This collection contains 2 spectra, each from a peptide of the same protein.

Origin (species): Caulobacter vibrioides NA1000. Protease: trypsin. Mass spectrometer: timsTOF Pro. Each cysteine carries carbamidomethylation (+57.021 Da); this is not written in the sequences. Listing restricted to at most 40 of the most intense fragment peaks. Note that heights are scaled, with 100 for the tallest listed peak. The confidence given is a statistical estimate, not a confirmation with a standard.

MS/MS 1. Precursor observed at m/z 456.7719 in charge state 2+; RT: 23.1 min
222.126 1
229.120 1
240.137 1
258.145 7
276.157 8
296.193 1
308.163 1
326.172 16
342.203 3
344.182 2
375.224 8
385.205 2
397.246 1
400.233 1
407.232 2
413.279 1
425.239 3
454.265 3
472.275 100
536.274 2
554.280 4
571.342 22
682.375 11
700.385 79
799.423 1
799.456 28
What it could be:
#1 LVEVPVEK (very high)
Fragment assignments: {"276.157": "y2", "375.224": "y3", "472.275": "y4", "571.342": "y5", "700.385": "y6", "799.456": "y7", "400.233": "y7++", "342.203": "b3", "258.145": "y2-H2O", "454.265": "y4-H2O", "682.375": "y6-H2O", "229.120": "int(VE)", "326.172": "int(EVP)", "425.239": "int(VEVP)"}

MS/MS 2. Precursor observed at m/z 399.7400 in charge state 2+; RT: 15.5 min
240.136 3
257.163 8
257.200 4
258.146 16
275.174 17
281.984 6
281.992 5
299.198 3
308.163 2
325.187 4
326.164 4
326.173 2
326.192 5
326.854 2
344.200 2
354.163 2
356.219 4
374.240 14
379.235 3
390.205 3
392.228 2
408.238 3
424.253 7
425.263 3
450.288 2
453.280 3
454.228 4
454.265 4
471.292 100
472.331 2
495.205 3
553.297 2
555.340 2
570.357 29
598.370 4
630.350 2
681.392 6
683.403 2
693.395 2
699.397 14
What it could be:
#1 VEVPVQK (very high)
Fragment assignments: {"275.174": "y2", "374.240": "y3", "471.292": "y4", "570.357": "y5", "699.397": "y6", "258.146": "y2-NH3", "453.280": "y4-H2O", "454.265": "y4-NH3", "681.392": "y6-H2O", "325.187": "int(PVQ)", "326.173": "int(EVP)", "424.253": "int(VPVQ)"}

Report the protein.
Articulin (CCNA_00711, A0A0H3C5D9).

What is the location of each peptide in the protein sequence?
LVEVPVEK (103-110), VEVPVQK (156-162).

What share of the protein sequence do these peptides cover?
They cover 15 of 366 residues (4%).